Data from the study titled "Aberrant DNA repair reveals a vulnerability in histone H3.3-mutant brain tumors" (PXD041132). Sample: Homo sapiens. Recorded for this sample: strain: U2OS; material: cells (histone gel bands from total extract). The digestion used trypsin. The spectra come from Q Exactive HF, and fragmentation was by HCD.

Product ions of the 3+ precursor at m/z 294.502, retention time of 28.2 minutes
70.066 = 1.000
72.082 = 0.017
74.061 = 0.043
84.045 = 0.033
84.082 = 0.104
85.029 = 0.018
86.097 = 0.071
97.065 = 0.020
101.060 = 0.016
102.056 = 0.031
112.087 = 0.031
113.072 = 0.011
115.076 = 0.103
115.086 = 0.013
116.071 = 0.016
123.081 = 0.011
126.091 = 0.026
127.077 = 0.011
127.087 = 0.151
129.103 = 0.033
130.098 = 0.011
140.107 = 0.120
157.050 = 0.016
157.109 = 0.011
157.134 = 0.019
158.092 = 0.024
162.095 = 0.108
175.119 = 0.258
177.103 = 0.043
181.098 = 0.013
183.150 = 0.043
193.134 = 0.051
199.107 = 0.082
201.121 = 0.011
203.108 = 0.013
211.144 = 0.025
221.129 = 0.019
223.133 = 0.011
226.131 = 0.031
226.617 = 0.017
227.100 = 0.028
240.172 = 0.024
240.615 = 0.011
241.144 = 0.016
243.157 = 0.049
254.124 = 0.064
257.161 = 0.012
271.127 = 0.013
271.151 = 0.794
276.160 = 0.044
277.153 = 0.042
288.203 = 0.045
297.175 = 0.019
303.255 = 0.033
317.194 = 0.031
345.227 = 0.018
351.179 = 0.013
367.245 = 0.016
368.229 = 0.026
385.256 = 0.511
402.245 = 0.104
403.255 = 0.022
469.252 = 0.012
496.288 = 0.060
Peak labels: 175.119 = y1 +R; 288.203 = y2 +L; 385.256 = y3 +P; 193.134 = y3++; 271.151 = b2 +RN; 157.109 = y1-H2O; 158.092 = y1-NH3; 367.245 = y3-H2O; 368.229 = y3-NH3; 496.288 = y4-H2O; 297.175 = y5-H2O++; 254.124 = b2-NH3; 351.179 = b3-NH3; 240.615 = b4-NH3++; 243.157 = a2; 183.150 = internal-PL-CO; 211.144 = internal-PL; 70.066 = Imm-P; 84.045 = Imm-E-H2O; 86.097 = Imm-L/I; 102.056 = Imm-E; 112.087 = Imm-R-NH3
Interpretation: RNPEPLR
Chance of being right: 85%
Other candidates: none of these [15%]
Modified residues: none
Order not shown by the fragments: R1-N2, P3-E4